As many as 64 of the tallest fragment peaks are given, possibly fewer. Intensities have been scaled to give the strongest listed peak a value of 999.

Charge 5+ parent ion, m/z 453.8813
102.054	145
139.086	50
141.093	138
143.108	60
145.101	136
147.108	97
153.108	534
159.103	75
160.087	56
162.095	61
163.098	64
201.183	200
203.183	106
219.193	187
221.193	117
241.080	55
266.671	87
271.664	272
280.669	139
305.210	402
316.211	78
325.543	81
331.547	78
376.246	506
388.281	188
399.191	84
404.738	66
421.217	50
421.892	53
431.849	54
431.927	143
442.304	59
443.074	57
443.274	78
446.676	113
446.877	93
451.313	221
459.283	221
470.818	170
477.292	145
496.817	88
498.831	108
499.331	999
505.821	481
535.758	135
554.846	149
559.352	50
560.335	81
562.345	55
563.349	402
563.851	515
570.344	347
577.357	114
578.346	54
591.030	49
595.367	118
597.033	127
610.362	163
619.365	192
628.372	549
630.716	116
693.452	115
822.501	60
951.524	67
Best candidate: (itraq8)-ATTK(itraq8)EEGGK(itraq8)K(itraq8)
Confidence in the match: confident
Precursor mass error: -3.2 ppm | Matched intensity: 57% | Backbone bonds with an ion: 9 of 9
Labelled peaks:
| m/z | ion |
|---|---|
| 499.331 | y4++ |
| 628.372 | y6++ |
| 563.851 | y5++ |
| 376.246 | b1 |
| 505.821 | b4++ |
| 305.210 | intact tag |
| 563.349 | y7+++ |
| 570.344 | b5++ |
| 451.313 | y1 |
| 459.283 | b2-H2O |
| 619.365 | y6-H2O++ |
| 470.818 | y3++ |
| 554.846 | y5-H2O++ |
| 102.054 | immonium E |
| 477.292 | b2 |
| 597.033 | y8+++ |
| 630.716 | y9+++ |
| 496.817 | b4-H2O++ |
| 560.335 | b3-H2O |
| 442.304 | y2++ |
| 562.345 | internal K(itraq8)E |
| 578.346 | b3 |

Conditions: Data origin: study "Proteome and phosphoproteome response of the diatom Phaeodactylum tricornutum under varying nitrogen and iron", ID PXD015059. The material is from Phaeodactylum tricornutum. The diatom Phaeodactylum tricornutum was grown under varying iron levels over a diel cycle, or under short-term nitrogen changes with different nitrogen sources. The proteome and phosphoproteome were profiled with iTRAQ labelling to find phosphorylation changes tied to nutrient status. Recorded for this sample: material: cells; fraction: fraction 4. The instrument used was LTQ Orbitrap Velos.